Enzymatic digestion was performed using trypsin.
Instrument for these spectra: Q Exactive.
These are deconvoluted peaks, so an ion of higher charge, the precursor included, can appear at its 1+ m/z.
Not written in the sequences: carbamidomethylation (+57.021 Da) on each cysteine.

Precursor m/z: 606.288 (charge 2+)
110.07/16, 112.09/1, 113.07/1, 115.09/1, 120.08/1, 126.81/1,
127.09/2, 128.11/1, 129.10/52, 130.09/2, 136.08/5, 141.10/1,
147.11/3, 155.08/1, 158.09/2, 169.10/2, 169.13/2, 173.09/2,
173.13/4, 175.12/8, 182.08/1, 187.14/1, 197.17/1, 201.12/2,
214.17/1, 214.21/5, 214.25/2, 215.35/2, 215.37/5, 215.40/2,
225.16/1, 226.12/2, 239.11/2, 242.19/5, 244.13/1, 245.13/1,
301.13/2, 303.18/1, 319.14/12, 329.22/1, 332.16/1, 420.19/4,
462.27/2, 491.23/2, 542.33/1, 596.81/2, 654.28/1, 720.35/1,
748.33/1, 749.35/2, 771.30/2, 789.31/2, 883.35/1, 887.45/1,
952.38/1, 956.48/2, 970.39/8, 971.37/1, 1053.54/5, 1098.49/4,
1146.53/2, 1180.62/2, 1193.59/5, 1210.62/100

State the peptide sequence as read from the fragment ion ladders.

Precursor record: m/z 606.288 | charge 2+ | neutral mass 1210.561 Da.

Reading from the C-terminal end, the y series starts at water plus a proton (19.018):
y1 182.08: +163.06 = Y
y2 319.14: +137.06 = H
y3 420.19: +101.05 = T
y4 491.23: +71.04 = A
y5 654.28: +163.05 = Y
y7 883.35: +229.07 = tentatively D + N, order unknown
y8 970.39: +87.04 = S
y9 1098.49: +128.10 = K
The whole peptide (MH+) lies 113.08 above the last y ion, matching L/I

With a proton (1.007) as the starting point, the b ladder from the N-terminus reads:
b2 242.19: +241.18 = tentatively K + L/I, order unknown
b3 329.22: +87.03 = S

Reading, N- to C-terminus: LKS(229.07 Da)YATHY (unresolved stretches are given as masses). I and L are not distinguished.

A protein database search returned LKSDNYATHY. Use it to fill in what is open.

229.07 Da is DN, whose residues add up to 229.070.
Whole peptide: calculated 1210.562 Da, measured 1210.561.

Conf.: 0.99
Ion assignments: y1 182.08, y2 319.14, y3 420.19, y4 491.23, y5 654.28, y7 883.35, y8 970.39, y9 1098.49, b2 242.19, b3 329.22, y2-18 301.13, y8-18 952.38, b2-17 225.16, immonium H 110.07, immonium Y 136.08